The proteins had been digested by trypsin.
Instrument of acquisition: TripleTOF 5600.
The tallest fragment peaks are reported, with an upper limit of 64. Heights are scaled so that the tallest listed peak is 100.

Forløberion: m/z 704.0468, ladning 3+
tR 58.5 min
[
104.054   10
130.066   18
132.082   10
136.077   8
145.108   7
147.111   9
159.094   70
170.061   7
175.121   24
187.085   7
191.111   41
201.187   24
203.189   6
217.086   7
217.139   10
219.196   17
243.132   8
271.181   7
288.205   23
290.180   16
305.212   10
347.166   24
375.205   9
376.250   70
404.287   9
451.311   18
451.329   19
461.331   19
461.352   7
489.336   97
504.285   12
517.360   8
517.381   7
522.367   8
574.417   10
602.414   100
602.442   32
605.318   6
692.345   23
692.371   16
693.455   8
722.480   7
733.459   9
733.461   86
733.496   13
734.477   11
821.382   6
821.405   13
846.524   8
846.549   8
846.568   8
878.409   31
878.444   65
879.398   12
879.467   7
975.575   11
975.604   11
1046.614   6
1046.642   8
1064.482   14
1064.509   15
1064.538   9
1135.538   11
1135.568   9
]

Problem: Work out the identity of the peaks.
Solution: 175.12 -> y1 +R, 288.21 -> y2 +L, 504.29 -> y4 +SE, 605.32 -> y5 +T, 692.35 -> y6 +S, 821.41 -> y7 +E, 878.41 -> y8 +G, 1064.51 -> y9 +W, 1135.54 -> y10 +A, 376.25 -> b1 +[iTRAQ8plex]-A, 489.34 -> b2 +L, 602.41 -> b3 +I, 733.46 -> b4 +M, 846.55 -> b5 +I, 975.58 -> b6 +E, 1046.61 -> b7 +A, 271.18 -> y2-17, 461.33 -> a2, 574.42 -> a3, 243.13 -> int(IE), 104.05 -> immonium M, 159.09 -> immonium W, 305.21 -> tag ion

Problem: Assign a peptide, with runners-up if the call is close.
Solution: [iTRAQ8plex]-ALIMIEAWGESTSELR (99%)

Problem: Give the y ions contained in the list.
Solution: y1, y2, y4, y5, y6, y7, y8, y9 and y10.

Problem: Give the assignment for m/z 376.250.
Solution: m/z: 376.250 | Ion: b1 | Description: the first residue (A), charge 1+

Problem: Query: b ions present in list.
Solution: b1, b2, b3, b4, b5, b6 and b7.

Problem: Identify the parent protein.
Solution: VHS domain-containing protein (Ahy_A05g024876, A0A445D6X5), residues 188 to 203; it is shared, with other genes numbering 1.